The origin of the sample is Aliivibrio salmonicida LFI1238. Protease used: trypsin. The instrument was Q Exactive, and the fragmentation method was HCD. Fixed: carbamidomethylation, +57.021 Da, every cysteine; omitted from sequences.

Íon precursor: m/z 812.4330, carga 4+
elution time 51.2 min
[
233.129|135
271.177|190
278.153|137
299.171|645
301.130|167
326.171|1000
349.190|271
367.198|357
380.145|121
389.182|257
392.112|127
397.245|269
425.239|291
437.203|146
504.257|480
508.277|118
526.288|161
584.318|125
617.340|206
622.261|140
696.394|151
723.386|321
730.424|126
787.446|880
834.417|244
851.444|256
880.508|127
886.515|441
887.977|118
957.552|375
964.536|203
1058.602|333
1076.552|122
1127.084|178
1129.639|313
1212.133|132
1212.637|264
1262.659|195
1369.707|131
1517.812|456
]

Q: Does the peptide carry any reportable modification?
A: None to report.

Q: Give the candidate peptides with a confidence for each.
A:
1. IGQPLDVTGLTDYVKEPYQATAVGLLHYGK	0.99

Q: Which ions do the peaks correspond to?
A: 367.198 [y(3)], 504.257 [y(4)], 617.340 [y(5)], 730.424 [y(6)], 787.446 [y(7)], 886.515 [y(8)], 957.552 [y(9)], 1058.602 [y(10)], 1129.639 [y(11)], 1517.812 [y(14)], 887.977 [y(16)++], 1076.552 [y(19)++], 1127.084 [y(20)++], 1212.133 [y(22)++], 1262.659 [y(23)++], 1369.707 [y(25)++], 299.171 [b(3)], 349.190 [y(3)-H2O], 271.177 [a(3)], 301.130 [internal-HY], 326.171 [internal-PLD], 380.145 [internal-TDY], 389.182 [internal-PYQ], 425.239 [internal-PLDV], 526.288 [internal-PLDVT], 1212.637 [y(22)++ isotope]

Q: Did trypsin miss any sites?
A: Yes; the enzyme missed 1, after K15.

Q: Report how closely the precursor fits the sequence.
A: Theoretical m/z = 812.4316, thus error = +1.7 ppm.

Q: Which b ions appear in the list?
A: b3.

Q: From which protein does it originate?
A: Cell division protein FtsA (ftsA, B6ELH2), residues 358 to 387.